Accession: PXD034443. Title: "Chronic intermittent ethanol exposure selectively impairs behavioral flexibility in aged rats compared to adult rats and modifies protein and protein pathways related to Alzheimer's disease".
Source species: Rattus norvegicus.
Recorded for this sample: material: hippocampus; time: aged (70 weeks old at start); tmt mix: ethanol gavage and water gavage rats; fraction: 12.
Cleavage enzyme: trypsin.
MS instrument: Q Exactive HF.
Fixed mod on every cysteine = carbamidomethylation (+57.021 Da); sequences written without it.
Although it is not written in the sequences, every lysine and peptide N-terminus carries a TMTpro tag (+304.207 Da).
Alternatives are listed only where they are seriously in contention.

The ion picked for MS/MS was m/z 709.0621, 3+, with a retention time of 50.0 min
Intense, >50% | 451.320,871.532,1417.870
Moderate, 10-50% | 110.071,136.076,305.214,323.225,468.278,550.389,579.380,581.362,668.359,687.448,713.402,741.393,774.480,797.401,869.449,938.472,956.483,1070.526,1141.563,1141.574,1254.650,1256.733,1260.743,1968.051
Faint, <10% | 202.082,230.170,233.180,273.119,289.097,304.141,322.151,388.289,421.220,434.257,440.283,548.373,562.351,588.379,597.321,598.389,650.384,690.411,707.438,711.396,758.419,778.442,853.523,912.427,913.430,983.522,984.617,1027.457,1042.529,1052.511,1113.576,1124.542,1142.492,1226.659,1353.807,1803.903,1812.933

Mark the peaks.
110.071 = immonium H, 136.076 = immonium Y, 202.082 = int(SN), 273.119 = int(SNA), 289.097 = int(CQ), 304.141 = int(PSH-H2O), 305.214 = cleaved tag, 322.151 = int(PSH), 421.220 = int(PSHV), 440.283 = a1, 451.320 = y1, 468.278 = b1, 550.389 = y2, 581.362 = b2, 687.448 = y3, 713.402 = a3, 741.393 = b3, 774.480 = y4, 853.523 = y5-H2O, 869.449 = b4, 871.532 = y5, 938.472 = b5-H2O, 956.483 = b5, 984.617 = y6, 1042.529 = a6, 1052.511 = b6-H2O, 1070.526 = b6, 1113.576 = a7, 1124.542 = b7-NH3, 1141.563 = b7, 1226.659 = a8, 1254.650 = b8, 1256.733 = y9

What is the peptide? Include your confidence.
YLCQSNALPSHVK (almost certain, 99%)
Likely interfering peptide: EYAEDDNIYQQK (3+, m/z 708.70): 579.380 = y2, 597.321 = b2, 668.359 = b3, 707.438 = y3, 797.401 = b4, 912.427 = b5, 1027.457 = b6